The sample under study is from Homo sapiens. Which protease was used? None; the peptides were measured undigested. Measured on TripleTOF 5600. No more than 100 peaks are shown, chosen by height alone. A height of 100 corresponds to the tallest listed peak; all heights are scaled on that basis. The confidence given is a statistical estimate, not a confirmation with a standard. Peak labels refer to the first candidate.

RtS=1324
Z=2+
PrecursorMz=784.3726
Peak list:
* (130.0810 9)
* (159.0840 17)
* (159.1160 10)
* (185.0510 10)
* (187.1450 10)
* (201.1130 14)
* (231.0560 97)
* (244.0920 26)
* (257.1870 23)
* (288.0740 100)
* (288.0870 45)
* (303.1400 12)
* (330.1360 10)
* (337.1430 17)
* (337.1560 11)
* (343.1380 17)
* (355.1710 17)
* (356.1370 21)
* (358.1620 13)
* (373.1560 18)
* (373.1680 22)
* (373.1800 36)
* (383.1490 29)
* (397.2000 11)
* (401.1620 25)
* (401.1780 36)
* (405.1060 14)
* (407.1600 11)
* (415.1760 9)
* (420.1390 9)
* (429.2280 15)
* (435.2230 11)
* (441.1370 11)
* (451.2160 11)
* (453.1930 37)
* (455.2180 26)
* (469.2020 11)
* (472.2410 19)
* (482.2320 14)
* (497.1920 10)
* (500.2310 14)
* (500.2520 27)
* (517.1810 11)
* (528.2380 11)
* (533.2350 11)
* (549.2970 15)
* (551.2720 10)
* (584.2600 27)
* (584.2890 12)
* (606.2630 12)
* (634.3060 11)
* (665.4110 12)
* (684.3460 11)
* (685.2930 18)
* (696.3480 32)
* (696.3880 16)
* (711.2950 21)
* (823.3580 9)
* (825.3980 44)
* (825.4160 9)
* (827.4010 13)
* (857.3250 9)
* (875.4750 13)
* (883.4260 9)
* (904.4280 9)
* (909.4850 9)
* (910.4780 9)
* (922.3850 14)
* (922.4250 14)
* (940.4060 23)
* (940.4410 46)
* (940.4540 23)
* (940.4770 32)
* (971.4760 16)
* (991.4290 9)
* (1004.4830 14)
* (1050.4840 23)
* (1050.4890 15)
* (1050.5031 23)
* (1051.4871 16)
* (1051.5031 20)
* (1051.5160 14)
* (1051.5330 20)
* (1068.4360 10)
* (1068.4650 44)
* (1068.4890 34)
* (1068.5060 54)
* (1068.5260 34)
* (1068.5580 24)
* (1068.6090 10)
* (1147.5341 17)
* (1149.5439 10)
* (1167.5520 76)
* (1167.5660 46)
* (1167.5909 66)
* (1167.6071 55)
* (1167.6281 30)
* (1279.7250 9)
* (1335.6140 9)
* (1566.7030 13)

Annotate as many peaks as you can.
y5 = 549.2970; y6 +F = 696.3480; y7 +E = 825.3980; y8 +D = 940.4410; y9 +Q = 1068.4890; y10 +V = 1167.5520; y10++ = 584.2890; b2 +DD = 231.0560; b3 +G = 288.0870; b4 +L = 401.1620; b5 +V = 500.2310; y1-NH3 = 130.0810; y8-H2O = 922.4250; y9-H2O = 1050.4840; y10-H2O = 1149.5439; b4-H2O = 383.1490; b5-H2O = 482.2320; a4 = 373.1680; a5 = 472.2410; y9-H2O isotope = 1051.4871

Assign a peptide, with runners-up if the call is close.
DDGLVQDEFSESVK, 99%

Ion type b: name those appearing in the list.
b2, b3, b4 and b5.

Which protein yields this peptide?
Leucyl-cystinyl aminopeptidase (LNPEP, Q9UIQ6), residues 340 to 353.

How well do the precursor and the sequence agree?
Computed m/z 784.3597, giving +16.4 ppm error.

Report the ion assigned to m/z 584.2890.
The peak at m/z 584.2890 is the ion y10++, which here means the last 10 residues (VQDEFSESVK), charge 2+.